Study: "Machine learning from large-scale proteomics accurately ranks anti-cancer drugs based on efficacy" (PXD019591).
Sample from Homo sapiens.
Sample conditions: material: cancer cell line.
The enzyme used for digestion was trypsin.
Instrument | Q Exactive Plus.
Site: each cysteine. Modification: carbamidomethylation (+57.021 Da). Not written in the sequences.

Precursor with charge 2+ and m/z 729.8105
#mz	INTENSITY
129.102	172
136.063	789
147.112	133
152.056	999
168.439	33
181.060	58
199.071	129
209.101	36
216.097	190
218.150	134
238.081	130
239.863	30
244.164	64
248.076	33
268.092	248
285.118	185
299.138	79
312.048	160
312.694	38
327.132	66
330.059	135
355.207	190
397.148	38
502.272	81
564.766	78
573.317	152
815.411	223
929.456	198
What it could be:
#1 SQS[Phospho]FNNQAFHAK [confident]
Modifications: phosphorylation on S3 | Precursor mass error: -1.7 ppm | Intensity explained: 37% | Cleavages seen: 8 of 11 | Source protein: Serine/threonine-protein phosphatase 4 regulatory subunit 4 (PPP4R4, Q6NUP7) | Protein positions: 773-784 | Taxon: Homo sapiens | Residues whose order the peaks leave open: S1-Q2, S3-F4, N6-Q7
Ion assignments: 129.102 is y1-18, 147.112 is y1, 199.071 is b2-17, 216.097 is b2, 218.150 is y2, 285.118 is b3-98, 355.207 is y3, 502.272 is y4, 573.317 is y5, 815.411 is y7, 929.456 is y8